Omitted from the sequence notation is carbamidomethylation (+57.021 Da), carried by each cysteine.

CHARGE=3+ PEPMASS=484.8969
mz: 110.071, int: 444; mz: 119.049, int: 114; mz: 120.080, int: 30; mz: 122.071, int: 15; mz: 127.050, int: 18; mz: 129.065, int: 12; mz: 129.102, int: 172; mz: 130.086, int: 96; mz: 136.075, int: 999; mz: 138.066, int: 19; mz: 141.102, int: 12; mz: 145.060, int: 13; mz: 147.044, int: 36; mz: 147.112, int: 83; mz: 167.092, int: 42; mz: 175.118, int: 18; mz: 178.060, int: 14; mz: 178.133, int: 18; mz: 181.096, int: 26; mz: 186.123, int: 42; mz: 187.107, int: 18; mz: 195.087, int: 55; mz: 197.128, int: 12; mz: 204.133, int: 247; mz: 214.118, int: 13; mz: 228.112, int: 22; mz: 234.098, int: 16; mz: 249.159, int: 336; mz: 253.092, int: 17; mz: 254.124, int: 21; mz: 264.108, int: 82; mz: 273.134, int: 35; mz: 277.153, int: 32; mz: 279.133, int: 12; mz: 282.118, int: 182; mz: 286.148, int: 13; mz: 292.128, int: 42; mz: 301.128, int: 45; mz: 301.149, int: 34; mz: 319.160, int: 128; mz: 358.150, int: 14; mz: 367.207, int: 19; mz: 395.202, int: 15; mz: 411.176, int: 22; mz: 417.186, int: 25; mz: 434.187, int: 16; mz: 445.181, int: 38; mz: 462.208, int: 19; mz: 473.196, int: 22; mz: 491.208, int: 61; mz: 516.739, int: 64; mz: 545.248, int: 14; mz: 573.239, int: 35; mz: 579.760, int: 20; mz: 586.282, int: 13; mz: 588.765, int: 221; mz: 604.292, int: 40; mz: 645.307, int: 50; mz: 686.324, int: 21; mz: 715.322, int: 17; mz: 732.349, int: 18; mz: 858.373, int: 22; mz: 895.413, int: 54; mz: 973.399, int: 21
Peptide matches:
1. YISGHYQLGDN[Deamidated]GK | 99%
Modifications: deamidation on N11
Elemental formula: C64H93N17O22
Calculated mass: 1451.6681 Da
Error: +0.5 ppm
Matched intensity: 86%
Precursor neutral mass: 1451.669 Da
Order not shown by the fragments: none
Identified fragments: {"110.071": "imm(H)", "127.050": "internal SG-H2O", "129.102": "y1-H2O", "130.086": "y1-NH3", "136.075": "imm(Y)", "145.060": "internal SG", "147.112": "y1", "167.092": "internal GH-CO", "186.123": "y2-H2O", "187.107": "y2-NH3", "195.087": "internal GH", "204.133": "y2", "249.159": "a2", "264.108": "internal SGH-H2O", "273.134": "internal HY-CO", "277.153": "b2", "282.118": "internal SGH", "292.128": "internal YQ", "301.128": "internal HY", "301.149": "y3-H2O", "319.160": "y3", "358.150": "internal GHY", "395.202": "internal ISGH", "434.187": "y4", "445.181": "internal SGHY", "473.196": "y5-H2O", "491.208": "y5", "516.739": "y9(2+)", "545.248": "y10(2+)", "579.760": "y11-H2O(2+)", "586.282": "y6-H2O", "588.765": "y11(2+)", "604.292": "y6", "645.307": "y12(2+)", "715.322": "y7-NH3", "732.349": "y7", "895.413": "y8"}

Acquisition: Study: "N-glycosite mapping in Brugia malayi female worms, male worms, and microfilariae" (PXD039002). This sample is of Brugia malayi origin. Conditions of this sample: material: microfilariae; time: microfilariae; treatment: PNGase F deglycosylation in 18O water; extract: total tryptic peptides (no enrichment). Protease for the digest: trypsin. Acquisition details: instrument Q Exactive, fragmentation HCD.